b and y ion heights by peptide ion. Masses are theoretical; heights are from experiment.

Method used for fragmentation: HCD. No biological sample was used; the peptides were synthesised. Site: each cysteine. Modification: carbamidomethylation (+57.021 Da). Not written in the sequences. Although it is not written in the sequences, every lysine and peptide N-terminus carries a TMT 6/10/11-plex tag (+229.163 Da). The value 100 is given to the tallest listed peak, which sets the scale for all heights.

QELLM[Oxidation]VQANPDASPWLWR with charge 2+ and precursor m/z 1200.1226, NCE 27
175.119 30 y1
358.229 30 b1
361.198 20 y2
487.271 50 b2
600.355 50 b3
713.440 50 b4
757.414 40 y5
844.446 20 y6
860.475 30 b5
915.484 100 y7
959.543 30 b6
1087.602 20 b7
1127.563 50 y9
1158.639 10 b8
1241.606 20 y10
1272.682 30 b9
1312.643 20 y11
1440.702 20 y12
1484.762 10 b11

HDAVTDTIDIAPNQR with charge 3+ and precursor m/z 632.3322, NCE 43
175.119 23 y1
184.118 2 b1(2+)
241.632 34 b2(2+)
257.640 9 y4(2+)
277.150 44 b3(2+)
303.178 7 y2
326.684 11 b4(2+)
367.229 24 b1
377.208 8 b5(2+)
417.220 11 y3
434.722 17 b6(2+)
482.256 78 b2
485.246 7 b7(2+)
514.273 68 y4
553.293 100 b3
585.310 44 y5
652.362 47 b4
698.394 42 y6
753.409 8 b5
813.421 44 y7
868.436 26 b6
926.505 6 y8
969.484 5 b7
1027.553 3 y9
1197.595 5 b9

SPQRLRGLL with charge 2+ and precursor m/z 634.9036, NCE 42
132.102 6 y1
317.202 100 b1
349.711 14 b4(2+)
406.253 7 b5(2+)
414.255 13 b2
458.309 19 y4
476.806 14 y8(2+)
484.304 45 b6(2+)
512.814 18 b7(2+)
542.314 28 b3
569.356 32 b8(2+)
571.393 22 y5
698.415 10 b4
811.499 13 b5
952.605 34 y8

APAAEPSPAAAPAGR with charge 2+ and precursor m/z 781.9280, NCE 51
175.119 46 y1
232.140 11 y2
301.207 100 b1
303.178 5 y3
307.174 1 y7(2+)
398.260 18 b2
400.230 48 y4
469.297 42 b3
471.267 18 y5
540.334 34 b4
542.305 13 y6
613.342 7 y7
669.377 41 b5
710.394 17 y8
766.430 2 b6
797.426 4 y9
853.462 6 b7
894.479 23 y10
1094.559 2 y12
1165.596 1 y13
1262.649 2 y14